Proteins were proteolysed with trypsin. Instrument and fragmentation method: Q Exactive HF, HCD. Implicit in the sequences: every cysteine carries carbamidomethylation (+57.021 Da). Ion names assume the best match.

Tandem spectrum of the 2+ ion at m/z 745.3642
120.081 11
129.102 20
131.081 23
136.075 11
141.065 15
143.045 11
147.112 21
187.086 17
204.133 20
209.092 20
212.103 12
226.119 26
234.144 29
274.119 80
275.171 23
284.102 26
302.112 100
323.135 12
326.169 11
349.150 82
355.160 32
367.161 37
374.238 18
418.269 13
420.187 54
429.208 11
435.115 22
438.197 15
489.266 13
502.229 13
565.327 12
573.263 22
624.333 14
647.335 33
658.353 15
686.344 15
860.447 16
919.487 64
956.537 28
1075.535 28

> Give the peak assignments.
y1 +K	147.112
y2 +G	204.133
y3 +A	275.171
y4 +V	374.238
y5 +D	489.266
y7 +SA	647.335
y9 +NV	860.447
y11 +SQ	1075.535
b2 +DW	302.112
b4 +IS	502.229
y1-H2O	129.102
b2-H2O	284.102
a2	274.119
int(SQNV)	429.208

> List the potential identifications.
DWISQNVSADVAGK (confidence 0.99)

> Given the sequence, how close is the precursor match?
A theoretical m/z of 745.3677 puts the error at -4.7 ppm.

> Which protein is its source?
Triosephosphate isomerase (PTTT1_LOCUS40567, A0A8J9T2Y1), residues 209 to 222.